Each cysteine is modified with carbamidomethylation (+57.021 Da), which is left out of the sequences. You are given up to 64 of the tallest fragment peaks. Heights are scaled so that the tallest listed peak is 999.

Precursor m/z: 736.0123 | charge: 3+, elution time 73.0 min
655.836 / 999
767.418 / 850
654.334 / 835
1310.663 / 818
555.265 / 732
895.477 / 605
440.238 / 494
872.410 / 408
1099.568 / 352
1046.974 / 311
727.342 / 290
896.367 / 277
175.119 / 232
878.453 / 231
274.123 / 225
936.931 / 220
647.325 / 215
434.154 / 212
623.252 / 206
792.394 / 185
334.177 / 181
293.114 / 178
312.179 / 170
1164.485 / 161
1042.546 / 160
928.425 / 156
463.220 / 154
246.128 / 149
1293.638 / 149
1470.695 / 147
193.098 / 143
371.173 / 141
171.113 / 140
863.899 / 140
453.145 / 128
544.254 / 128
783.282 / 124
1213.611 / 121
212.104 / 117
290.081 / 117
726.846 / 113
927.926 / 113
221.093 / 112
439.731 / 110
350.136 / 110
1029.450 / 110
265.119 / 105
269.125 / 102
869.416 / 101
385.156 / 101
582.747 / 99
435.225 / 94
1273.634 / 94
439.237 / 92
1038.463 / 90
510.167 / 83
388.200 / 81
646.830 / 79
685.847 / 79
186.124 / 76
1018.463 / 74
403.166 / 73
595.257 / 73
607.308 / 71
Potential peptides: {"IGYECLCPNGFQLVDQHR": 0.99}
Mods: only the fixed ones
Formula: C95H144N28O29S2
Mass error: +2.5 ppm
Explained intensity: 94%
Cleavages seen: 17 of 17
Order not shown by the fragments: none
Ions assigned:
m/z 175.119: y1 +R
m/z 312.179: y2 +H
m/z 440.238: y3 +Q
m/z 555.265: y4 +D
m/z 654.334: y5 +V
m/z 767.418: y6 +L
m/z 895.477: y7 +Q
m/z 1042.546: y8 +F
m/z 1099.568: y9 +G
m/z 1213.611: y10 +N
m/z 607.308: y10^2
m/z 1310.663: y11 +P
m/z 655.836: y11^2
m/z 1470.695: y12 +C
m/z 792.394: y13^2 +L
m/z 872.410: y14^2 +C
m/z 936.931: y15^2 +E
m/z 1018.463: y16^2 +Y
m/z 1046.974: y17^2 +G
m/z 171.113: b2 +IG
m/z 334.177: b3 +Y
m/z 463.220: b4 +E
m/z 623.252: b5 +C
m/z 896.367: b7 +LC
m/z 1164.485: b10 +PNG
m/z 878.453: y7-17
m/z 439.237: y7-18^2
m/z 439.731: y7-17^2
m/z 1293.638: y11-17
m/z 646.830: y11-18^2
m/z 647.325: y11-17^2
m/z 726.846: y12-18^2
m/z 727.342: y12-17^2
m/z 863.899: y14-17^2
m/z 927.926: y15-18^2
m/z 928.425: y15-17^2
m/z 1038.463: y17-17^2
m/z 435.225: a4
m/z 595.257: a5
m/z 193.098: internal-GY-28
m/z 212.104: internal-PN
m/z 221.093: internal-GY
m/z 246.128: internal-CL-28
m/z 265.119: internal-YE-28
m/z 269.125: internal-PNG
m/z 274.123: internal-CL
m/z 290.081: internal-EC
m/z 293.114: internal-YE
m/z 350.136: internal-GYE
m/z 371.173: internal-LCP
m/z 385.156: internal-ECL-18
m/z 403.166: internal-ECL
m/z 434.154: internal-CLC
m/z 453.145: internal-YEC
m/z 510.167: internal-GYEC
m/z 544.254: internal-PNGFQ

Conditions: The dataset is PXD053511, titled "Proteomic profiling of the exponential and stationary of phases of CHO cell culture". Taxonomy: Cricetulus griseus. Protease: trypsin. The spectra come from Orbitrap Eclipse, and fragmentation was by HCD.